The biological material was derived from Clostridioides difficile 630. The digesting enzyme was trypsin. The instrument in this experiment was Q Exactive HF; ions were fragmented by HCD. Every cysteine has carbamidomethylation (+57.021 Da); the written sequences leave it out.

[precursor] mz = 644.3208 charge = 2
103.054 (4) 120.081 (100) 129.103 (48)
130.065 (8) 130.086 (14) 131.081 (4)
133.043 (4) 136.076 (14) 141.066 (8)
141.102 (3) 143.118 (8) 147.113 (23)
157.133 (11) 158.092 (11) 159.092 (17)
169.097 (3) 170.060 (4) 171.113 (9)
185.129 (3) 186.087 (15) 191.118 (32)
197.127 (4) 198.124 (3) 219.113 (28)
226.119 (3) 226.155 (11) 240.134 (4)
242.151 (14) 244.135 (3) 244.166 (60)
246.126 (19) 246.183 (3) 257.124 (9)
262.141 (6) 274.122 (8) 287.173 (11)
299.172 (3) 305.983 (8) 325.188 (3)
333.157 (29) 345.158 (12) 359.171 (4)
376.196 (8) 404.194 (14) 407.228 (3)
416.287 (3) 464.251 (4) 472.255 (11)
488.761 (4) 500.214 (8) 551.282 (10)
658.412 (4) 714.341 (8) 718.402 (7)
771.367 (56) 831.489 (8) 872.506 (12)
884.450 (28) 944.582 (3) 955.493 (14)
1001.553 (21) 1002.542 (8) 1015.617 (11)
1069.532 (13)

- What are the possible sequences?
  FANALGYSGYPK
Estimated probability: 99%

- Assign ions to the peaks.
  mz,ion
120.081,imm F
129.103,y1-H2O
130.086,y1-NH3
136.076,imm Y
143.118,int LG-CO
147.113,y1
157.133,int AL-CO
158.092,int AN-CO
171.113,int LG
185.129,int AL
186.087,int AN
191.118,a2
219.113,b2
226.155,y2-H2O
242.151,int ALG
244.166,y2
257.124,int ANA
299.172,int NAL
333.157,b3
376.196,a4
404.194,b4
407.228,y3
464.251,y4
551.282,y5
714.341,y6
771.367,y7
884.450,y8
955.493,y9
1069.532,y10

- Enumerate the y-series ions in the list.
  y1, y2, y3, y4, y5, y6, y7, y8, y9 and y10.